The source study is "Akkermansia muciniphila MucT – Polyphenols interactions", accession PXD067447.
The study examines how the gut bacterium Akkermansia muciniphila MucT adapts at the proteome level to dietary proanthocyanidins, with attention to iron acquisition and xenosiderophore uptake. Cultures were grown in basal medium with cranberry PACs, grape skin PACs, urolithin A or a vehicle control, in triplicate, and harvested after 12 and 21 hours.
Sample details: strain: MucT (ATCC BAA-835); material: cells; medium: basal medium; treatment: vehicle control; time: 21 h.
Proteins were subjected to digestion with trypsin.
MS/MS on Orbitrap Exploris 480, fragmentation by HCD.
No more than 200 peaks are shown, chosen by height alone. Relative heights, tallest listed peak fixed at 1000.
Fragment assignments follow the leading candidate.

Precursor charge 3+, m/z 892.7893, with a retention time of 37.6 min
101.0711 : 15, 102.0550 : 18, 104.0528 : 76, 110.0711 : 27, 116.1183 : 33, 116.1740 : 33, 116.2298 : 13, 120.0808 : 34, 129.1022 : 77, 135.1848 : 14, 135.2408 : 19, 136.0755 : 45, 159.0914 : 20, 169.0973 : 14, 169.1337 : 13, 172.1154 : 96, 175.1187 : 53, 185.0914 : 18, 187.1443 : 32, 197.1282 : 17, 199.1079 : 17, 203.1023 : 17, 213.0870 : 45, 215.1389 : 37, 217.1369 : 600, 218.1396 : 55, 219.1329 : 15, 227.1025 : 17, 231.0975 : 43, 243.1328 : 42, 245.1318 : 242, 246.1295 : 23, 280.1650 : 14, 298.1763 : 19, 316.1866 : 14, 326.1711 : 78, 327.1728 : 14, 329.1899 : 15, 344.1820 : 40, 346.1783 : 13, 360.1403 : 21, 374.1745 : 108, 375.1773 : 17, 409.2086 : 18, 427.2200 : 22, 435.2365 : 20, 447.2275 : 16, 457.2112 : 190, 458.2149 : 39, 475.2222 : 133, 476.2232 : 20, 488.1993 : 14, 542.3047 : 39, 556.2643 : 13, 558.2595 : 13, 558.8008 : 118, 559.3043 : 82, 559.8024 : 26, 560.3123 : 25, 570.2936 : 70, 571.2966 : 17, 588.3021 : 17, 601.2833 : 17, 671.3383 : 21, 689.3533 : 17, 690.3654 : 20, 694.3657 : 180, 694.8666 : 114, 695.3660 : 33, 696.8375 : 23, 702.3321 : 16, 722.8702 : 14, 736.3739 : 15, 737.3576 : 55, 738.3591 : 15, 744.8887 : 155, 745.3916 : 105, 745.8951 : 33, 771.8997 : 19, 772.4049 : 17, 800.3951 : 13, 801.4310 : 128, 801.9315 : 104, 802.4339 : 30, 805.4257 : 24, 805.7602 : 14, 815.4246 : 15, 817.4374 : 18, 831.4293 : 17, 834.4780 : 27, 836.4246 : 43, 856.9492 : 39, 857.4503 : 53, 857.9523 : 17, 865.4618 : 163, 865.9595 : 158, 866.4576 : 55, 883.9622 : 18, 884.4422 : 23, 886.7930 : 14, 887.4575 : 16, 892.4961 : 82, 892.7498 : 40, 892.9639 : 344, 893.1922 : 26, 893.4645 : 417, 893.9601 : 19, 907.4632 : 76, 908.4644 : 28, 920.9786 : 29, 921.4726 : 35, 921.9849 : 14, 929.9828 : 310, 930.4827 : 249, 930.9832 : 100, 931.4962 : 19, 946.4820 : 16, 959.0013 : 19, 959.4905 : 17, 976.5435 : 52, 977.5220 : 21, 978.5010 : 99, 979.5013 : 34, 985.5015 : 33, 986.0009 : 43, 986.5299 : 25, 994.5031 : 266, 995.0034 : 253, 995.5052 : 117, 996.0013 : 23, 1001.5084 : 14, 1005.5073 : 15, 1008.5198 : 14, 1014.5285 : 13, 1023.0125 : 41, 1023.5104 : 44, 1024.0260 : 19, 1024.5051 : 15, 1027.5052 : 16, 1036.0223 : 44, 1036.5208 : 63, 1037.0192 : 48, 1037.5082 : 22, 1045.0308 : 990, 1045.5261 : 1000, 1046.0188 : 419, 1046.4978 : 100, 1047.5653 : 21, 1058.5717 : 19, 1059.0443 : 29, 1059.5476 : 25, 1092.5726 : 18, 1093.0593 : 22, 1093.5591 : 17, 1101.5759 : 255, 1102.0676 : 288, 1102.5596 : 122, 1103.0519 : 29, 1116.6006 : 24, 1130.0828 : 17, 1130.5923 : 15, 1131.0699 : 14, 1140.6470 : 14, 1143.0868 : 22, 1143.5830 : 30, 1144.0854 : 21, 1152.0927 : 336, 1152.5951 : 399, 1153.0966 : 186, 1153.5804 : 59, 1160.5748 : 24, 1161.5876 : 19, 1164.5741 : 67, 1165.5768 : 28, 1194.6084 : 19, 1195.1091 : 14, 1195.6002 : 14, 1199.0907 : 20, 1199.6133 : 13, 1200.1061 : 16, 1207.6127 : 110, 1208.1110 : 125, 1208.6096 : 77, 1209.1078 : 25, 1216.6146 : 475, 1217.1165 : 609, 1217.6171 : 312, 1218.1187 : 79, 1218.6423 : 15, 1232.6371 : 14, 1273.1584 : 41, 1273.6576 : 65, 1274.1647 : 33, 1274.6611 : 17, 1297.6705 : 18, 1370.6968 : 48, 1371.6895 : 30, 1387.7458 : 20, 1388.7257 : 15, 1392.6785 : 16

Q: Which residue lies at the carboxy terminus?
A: Residue: arginine (R).

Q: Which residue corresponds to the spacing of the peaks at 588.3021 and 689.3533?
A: Here the gap is 101.0512, a match for threonine (T) with its residue mass of 101.0477.

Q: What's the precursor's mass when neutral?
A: 2675.346 Da, obtained as 3 × (m/z − 1.00728).

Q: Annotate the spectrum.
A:
  175.1187 y1 +R
  834.4780 y6
  694.3657 y11++
  744.8887 y12++ +T
  801.4310 y13++ +L
  865.4618 y14++ +Q
  929.9828 y15++ +E
  994.5031 y16++ +E
  1045.0308 y17++ +T
  1101.5759 y18++ +I
  1152.0927 y19++ +T
  1216.6146 y20++ +E
  1273.1584 y21++ +I
  245.1318 b2 +MI
  374.1745 b3 +E
  475.2222 b4 +T
  588.3021 b5 +I
  689.3533 b6 +T
  946.4820 y7-NH3
  1370.6968 y11-NH3
  736.3739 y12-NH3++
  856.9492 y14-NH3++
  920.9786 y15-H2O++
  985.5015 y16-H2O++
  1036.0223 y17-H2O++
  1036.5208 y17-NH3++
  1092.5726 y18-H2O++
  1093.0593 y18-NH3++
  1143.0868 y19-H2O++
  1207.6127 y20-H2O++
  457.2112 b4-H2O
  570.2936 b5-H2O
  671.3383 b6-H2O
  217.1369 a2
  346.1783 a3
  447.2275 a4
  560.3123 a5
  187.1443 internal TI-CO
  197.1282 internal TI-H2O
  199.1079 internal TP
  203.1023 internal ET-CO
  213.0870 internal ET-H2O
  215.1389 internal TI
  231.0975 internal ET
  243.1328 internal IE
  298.1763 internal TIT-H2O
  316.1866 internal TIT
  326.1711 internal IET-H2O
  344.1820 internal IET
  360.1403 internal TEE
  488.1993 internal TEEQ
  101.0711 Q immonium
  102.0550 E immonium
  104.0528 M immonium
  120.0808 F immonium
  159.0914 W immonium
  218.1396 a2 isotope
  327.1728 internal IET-H2O isotope
  375.1773 b3 isotope
  458.2149 b4-H2O isotope
  476.2232 b4 isotope
  571.2966 b5-H2O isotope
  694.8666 y11++ isotope
  695.3660 y11++ 2nd isotope
  745.3916 y12++ isotope
  745.8951 y12++ 2nd isotope
  801.9315 y13++ isotope
  802.4339 y13++ 2nd isotope
  857.4503 y14-NH3++ isotope
  857.9523 y14-NH3++ 2nd isotope
  865.9595 y14++ isotope
  866.4576 y14++ 2nd isotope
  921.4726 y15-H2O++ isotope
  930.4827 y15++ isotope
  930.9832 y15++ 2nd isotope
  986.0009 y16-H2O++ isotope
  995.0034 y16++ isotope
  995.5052 y16++ 2nd isotope
  996.0013 y16++ 3rd isotope
  1037.0192 y17-NH3++ isotope
  1045.5261 y17++ isotope
  1046.0188 y17++ 2nd isotope
  1093.5591 y18-NH3++ isotope
  1143.5830 y19-H2O++ isotope
  1144.0854 y19-H2O++ 2nd isotope
  1152.5951 y19++ isotope
  1153.0966 y19++ 2nd isotope
  1208.1110 y20-H2O++ isotope
  1208.6096 y20-H2O++ 2nd isotope
  1209.1078 y20-H2O++ 3rd isotope
  1217.1165 y20++ isotope
  1217.6171 y20++ 2nd isotope
  1218.1187 y20++ 3rd isotope
  1273.6576 y21++ isotope
  1274.1647 y21++ 2nd isotope
  1274.6611 y21++ 3rd isotope
  1371.6895 y11-NH3 isotope

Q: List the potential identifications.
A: MIETITEEQLTPQQAEFWVRAR (99%)

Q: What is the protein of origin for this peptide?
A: Tetratricopeptide repeat protein (Amuc_1443, B2UKZ2), residues 1 to 22.

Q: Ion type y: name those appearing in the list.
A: y1, y6, y11, y12, y13, y14, y15, y16, y17, y18, y19, y20 and y21.

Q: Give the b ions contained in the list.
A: b2, b3, b4, b5 and b6.

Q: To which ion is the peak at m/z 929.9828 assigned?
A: That's y15++ at m/z 929.9828, in other words the last 15 residues (EQLTPQQAEFWVRAR), charge 2+.